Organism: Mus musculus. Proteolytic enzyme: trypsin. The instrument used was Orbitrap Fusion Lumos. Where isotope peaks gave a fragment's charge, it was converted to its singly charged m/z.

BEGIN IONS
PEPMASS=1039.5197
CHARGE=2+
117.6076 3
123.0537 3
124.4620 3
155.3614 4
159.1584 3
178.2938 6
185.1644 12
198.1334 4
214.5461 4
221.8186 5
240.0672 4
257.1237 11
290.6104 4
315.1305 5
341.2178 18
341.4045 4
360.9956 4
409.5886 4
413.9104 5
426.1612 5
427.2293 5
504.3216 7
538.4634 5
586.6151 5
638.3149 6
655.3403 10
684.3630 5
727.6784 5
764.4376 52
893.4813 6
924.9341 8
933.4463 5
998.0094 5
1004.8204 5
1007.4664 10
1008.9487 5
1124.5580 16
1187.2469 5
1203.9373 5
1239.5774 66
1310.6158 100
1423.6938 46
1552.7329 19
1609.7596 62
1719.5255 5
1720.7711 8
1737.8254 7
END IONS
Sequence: VLQQGEIADC(cam)AEPYMIIK (very high)
PTMs: carbamidomethylation on C10
Chemical formula: C91H148N22O29S2
Monoisotopic mass: 2077.0224 Da
Mass error: +1.2 ppm
Matched intensity: 77%
Backbone bonds with an ion: 11 of 17
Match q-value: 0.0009
Order not fixed by the main ion series: V1-L2, C10-A11, P13-Y14, M15-K18
Fragment assignments: 185.1644 -> a2; 257.1237 -> QQ internal; 315.1305 -> QGE internal; 341.2178 -> b3; 427.2293 -> LQQG internal; 504.3216 -> y4; 638.3149 -> b6-NH3; 655.3403 -> b6; 764.4376 -> y6; 893.4813 -> y7; 924.9341 -> y16-NH3 2+; 933.4463 -> y16 2+; 1124.5580 -> y9; 1239.5774 -> y10; 1310.6158 -> y11; 1423.6938 -> y12; 1552.7329 -> y13; 1609.7596 -> y14; 1737.8254 -> y15